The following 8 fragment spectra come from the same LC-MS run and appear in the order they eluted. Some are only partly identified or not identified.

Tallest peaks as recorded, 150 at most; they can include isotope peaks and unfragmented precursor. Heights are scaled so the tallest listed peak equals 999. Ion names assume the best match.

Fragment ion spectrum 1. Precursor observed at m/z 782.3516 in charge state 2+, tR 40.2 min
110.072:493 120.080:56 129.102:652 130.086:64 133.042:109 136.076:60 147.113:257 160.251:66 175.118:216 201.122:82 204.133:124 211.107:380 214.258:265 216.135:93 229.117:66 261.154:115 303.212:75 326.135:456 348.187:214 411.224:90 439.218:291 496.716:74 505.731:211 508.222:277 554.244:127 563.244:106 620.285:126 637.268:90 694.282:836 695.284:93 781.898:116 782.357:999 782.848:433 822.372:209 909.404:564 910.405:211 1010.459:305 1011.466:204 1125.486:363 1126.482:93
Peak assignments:
  147.113 y(1) +K
  204.133 y(2) +G
  261.154 y(3) +G
  348.187 y(4) +S
  508.222 y(5) +C[Carbamidomethyl]
  637.268 y(6) +E
  694.282 y(7) +G
  822.372 y(8) +K
  909.404 y(9) +S
  1010.459 y(10) +T
  505.731 y(10)^2
  1125.486 y(11) +D
  563.244 y(11)^2
  211.107 b(2) +LD[Dehydrated]
  326.135 b(3) +D
  439.218 b(4) +L
  554.244 b(5) +D
  129.102 y(1)-H2O
  130.086 y(1)-NH3
  411.224 a(4)
  201.122 int(DL-CO)
  216.135 int(SK)
  229.117 int(DL)
  133.042 imm. C(cam)
  695.284 y(7)+i
  910.405 y(9)+i
  1011.466 y(10)+i
  1126.482 y(11)+i
Leading candidate: LD[Dehydrated]DLDTSKGEC[Carbamidomethyl]SGGK - 75% or LDD[Dehydrated]LDTSKGEC[Carbamidomethyl]SGGK - 10%
The peaks do not settle the modification site.
Observed mass: 1562.689 Da

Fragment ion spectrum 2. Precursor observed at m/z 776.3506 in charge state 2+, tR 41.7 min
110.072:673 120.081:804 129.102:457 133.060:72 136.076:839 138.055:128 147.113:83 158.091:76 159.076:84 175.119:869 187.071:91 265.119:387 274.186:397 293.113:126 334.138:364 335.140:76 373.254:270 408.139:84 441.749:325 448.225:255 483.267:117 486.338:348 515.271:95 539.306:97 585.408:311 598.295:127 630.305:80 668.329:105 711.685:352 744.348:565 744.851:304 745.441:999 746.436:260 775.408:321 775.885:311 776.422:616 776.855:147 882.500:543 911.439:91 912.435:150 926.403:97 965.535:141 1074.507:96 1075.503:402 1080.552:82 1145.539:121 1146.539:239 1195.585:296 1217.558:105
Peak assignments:
  175.119 y(1) +R
  274.186 y(2) +V
  539.306 y(4) +HQ
  911.439 y(7) +DQE
  1074.507 y(8) +Y
  1145.539 y(9) +A
  187.071 b(2) +DA
  334.138 b(3) +F
  158.091 y(1)-NH3
  159.076 a(2)
  110.072 imm. H
  120.081 imm. F
  136.076 imm. Y
  335.140 b(3)+i
  912.435 y(7)+i
  1075.503 y(8)+i
  1146.539 y(9)+i
Leading candidate: DAFAAYDQEHQVR picked at isotope +2 - 55% or DAFAAYDQ[Deamidated]EHQVR picked at isotope +1 - 30%
Deamidation and a 13C precursor both add about 1 Da.
Observed mass: 1550.687 Da (M+2 peak)

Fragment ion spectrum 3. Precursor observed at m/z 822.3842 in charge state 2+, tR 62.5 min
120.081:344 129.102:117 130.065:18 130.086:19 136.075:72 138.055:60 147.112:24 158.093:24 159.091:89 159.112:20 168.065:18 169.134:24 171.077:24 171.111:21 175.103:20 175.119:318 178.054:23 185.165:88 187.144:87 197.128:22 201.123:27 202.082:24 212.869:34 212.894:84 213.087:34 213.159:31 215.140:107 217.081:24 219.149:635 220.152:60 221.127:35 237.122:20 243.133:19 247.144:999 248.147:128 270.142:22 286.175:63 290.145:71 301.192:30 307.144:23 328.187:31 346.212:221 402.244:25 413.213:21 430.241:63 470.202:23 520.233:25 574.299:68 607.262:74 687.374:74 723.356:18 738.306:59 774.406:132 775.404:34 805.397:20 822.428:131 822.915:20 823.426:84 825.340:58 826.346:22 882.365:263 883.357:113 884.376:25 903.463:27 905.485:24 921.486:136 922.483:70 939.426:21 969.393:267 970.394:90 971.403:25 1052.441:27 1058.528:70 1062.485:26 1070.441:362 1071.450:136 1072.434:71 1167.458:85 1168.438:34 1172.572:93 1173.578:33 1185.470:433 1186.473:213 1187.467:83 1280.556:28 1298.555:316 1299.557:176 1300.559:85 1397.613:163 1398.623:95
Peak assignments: no ion series assigned
Leading candidate: none found
Observed mass: 1642.754 Da

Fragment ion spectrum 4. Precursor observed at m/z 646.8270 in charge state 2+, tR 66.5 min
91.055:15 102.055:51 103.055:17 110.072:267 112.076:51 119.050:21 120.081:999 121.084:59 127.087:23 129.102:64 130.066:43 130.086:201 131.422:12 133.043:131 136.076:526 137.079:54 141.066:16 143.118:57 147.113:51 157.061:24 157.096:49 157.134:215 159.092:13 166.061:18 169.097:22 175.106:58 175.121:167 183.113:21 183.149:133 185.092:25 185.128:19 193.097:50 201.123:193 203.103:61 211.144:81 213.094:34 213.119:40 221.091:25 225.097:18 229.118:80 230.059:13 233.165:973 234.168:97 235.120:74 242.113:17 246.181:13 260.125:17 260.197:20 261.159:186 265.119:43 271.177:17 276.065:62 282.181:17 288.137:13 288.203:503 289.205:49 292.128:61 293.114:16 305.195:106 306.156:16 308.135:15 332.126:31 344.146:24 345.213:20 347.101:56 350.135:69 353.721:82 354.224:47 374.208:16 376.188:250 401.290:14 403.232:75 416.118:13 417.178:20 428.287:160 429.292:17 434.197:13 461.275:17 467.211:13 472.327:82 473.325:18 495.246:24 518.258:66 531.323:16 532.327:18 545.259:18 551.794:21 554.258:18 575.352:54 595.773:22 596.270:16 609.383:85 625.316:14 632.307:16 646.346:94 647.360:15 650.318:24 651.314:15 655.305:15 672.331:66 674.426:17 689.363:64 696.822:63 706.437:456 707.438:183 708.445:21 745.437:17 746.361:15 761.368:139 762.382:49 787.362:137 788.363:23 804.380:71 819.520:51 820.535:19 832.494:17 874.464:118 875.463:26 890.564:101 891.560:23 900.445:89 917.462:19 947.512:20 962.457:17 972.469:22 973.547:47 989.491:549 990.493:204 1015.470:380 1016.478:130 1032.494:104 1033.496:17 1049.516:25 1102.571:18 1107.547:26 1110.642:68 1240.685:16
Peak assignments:
  175.121 y(1) +R
  288.203 y(2) +L
  403.232 y(3) +D
  518.258 y(4) +D
  689.363 y(5) +K[Carbamyl]
  804.380 y(6) +D
  917.462 y(7) +I
  1032.494 y(8) +D
  261.159 b(2) +FI
  376.188 b(3) +D
  271.177 y(2)-NH3
  672.331 y(5)-NH3
  787.362 y(6)-NH3
  900.445 y(7)-NH3
  1015.470 y(8)-NH3
  233.165 a(2)
  201.123 int(ID-CO)
  229.118 int(ID)
  344.146 int(DID)
  120.081 imm. F
  121.084 imm. F+i
  234.168 a(2)+i
  289.205 y(2)+i
  788.363 y(6)-NH3+i
  1016.478 y(8)-NH3+i
  1033.496 y(8)+i
Leading candidate: FIDIDK[Carbamyl]DDLR - 90%
PTMs: carbamylation on K6
Chemical formula: C56H89N15O20
Monoisotopic mass: 1291.6408 Da
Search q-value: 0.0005
Observed mass: 1291.639 Da

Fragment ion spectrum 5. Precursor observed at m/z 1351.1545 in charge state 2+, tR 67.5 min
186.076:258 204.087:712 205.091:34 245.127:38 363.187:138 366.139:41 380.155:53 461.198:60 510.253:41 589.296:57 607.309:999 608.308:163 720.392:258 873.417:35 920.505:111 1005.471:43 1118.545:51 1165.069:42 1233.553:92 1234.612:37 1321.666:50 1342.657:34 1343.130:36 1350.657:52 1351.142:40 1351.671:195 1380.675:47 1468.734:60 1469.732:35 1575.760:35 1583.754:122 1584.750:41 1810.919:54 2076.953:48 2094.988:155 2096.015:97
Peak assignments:
  363.187 y(3) +SEK
  510.253 y(4) +F
  607.309 y(5) +P
  720.392 y(6) +L
  920.505 y(8) +TV
  1234.612 y(11) +AQD
  1321.666 y(12) +S
  1468.734 y(13) +F
  1583.754 y(14) +D
  1165.069 y(20)^2
  1005.471 b(8)
  1118.545 b(9) +I
  1233.553 b(10) +D
  2094.988 b(18)
  589.296 y(5)-H2O
  873.417 b(7)-H2O
  2076.953 b(18)-H2O
  1342.657 parent-NH3^2
  1351.142 parent^2
  245.127 int(PF)
  608.308 y(5)+i
  1469.732 y(13)+i
  1584.750 y(14)+i
Leading candidate: EK[Carboxymethyl]GFNKENIDFSAQDTVLPFSEK - 60% or EKGFNK[Carboxymethyl]ENIDFSAQDTVLPFSEK - 5%
The peaks do not settle the modification site.
Observed mass: 2700.294 Da

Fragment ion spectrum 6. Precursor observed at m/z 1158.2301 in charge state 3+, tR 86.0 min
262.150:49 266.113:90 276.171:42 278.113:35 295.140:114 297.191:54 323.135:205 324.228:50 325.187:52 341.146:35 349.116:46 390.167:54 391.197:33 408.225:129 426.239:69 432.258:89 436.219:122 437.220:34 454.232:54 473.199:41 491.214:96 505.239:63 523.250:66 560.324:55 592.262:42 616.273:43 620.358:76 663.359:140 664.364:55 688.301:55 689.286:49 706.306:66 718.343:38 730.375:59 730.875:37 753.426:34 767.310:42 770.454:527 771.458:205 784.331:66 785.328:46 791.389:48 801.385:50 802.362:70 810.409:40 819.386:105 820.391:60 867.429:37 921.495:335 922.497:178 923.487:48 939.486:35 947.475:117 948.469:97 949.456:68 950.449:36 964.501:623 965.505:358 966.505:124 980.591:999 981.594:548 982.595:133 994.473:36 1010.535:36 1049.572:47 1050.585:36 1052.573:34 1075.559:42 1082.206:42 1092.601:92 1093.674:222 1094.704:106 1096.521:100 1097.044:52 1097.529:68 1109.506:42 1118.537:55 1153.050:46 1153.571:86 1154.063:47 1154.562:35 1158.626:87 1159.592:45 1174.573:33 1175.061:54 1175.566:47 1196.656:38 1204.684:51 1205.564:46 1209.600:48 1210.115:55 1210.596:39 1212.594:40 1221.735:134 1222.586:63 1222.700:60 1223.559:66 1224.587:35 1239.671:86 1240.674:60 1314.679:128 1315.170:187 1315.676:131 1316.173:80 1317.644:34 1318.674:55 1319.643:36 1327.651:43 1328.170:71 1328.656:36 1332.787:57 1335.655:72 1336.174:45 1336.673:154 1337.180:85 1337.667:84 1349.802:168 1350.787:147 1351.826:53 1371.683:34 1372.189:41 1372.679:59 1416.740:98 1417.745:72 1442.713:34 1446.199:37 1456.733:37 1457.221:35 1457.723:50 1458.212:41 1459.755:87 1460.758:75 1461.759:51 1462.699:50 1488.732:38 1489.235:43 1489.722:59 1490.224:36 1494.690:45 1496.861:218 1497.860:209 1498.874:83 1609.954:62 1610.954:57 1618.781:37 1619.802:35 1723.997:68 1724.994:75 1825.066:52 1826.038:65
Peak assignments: no ion series assigned
Leading candidate: unidentified
Observed mass: 3471.668 Da

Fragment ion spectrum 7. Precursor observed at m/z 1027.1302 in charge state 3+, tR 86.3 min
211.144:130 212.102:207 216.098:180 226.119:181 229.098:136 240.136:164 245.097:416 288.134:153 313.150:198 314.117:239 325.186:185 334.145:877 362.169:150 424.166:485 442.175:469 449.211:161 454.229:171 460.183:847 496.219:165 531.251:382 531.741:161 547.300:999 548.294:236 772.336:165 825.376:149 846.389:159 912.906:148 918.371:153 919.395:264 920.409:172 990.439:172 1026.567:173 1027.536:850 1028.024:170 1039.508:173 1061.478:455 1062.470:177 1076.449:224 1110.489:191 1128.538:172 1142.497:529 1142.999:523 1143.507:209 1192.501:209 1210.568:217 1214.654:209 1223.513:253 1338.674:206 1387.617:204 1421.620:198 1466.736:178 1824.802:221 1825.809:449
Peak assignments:
  334.145 y(3) +MPS
  245.097 b(2) +M[Oxidation]P
  772.336 b(8)
  919.395 b(9) +F
  990.439 b(10) +A
  1061.478 b(11) +A
  1142.497 b(23)^2
  314.117 b(3)-H2O
  442.175 b(4)-H2O
  216.098 int(ASG)
  313.150 int(PSQ)
  1142.999 b(23)^2+i
  1143.507 b(23)^2+2i
Leading candidate: M[Oxidation]PSQPASGFAAFGTAGFGHADFDYISVMPS - 90%
PTMs: oxidation on M1
Chemical formula: C139H195N33O43S2
Monoisotopic mass: 3078.3528 Da
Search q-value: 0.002
Observed mass: 3078.369 Da

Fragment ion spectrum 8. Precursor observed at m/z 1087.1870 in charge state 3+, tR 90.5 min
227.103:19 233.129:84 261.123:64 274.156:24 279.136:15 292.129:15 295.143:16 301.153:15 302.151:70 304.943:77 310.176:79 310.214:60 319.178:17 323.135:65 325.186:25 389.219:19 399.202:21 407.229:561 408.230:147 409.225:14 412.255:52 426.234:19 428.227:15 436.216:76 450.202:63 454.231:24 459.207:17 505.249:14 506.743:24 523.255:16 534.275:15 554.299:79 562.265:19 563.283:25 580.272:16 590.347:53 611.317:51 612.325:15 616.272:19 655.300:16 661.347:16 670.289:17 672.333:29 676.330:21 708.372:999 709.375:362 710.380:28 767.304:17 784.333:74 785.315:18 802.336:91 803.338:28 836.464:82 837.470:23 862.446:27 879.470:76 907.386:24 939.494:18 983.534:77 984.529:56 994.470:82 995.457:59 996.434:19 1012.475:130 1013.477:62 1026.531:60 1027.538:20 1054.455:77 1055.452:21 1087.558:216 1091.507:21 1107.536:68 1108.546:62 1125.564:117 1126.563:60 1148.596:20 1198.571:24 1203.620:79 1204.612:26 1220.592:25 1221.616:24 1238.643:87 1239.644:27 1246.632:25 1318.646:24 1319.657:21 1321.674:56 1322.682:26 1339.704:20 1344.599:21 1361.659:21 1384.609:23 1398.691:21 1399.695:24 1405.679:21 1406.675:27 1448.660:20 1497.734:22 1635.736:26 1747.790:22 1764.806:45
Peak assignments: no ion series assigned
Leading candidate: unidentified
Observed mass: 3258.539 Da

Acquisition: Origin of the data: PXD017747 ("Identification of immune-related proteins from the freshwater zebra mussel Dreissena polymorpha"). Sample origin: Dreissena polymorpha. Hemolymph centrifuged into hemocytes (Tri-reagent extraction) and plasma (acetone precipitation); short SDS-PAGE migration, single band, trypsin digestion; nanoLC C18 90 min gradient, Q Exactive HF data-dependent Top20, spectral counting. Protease: trypsin. The data come from Q Exactive HF.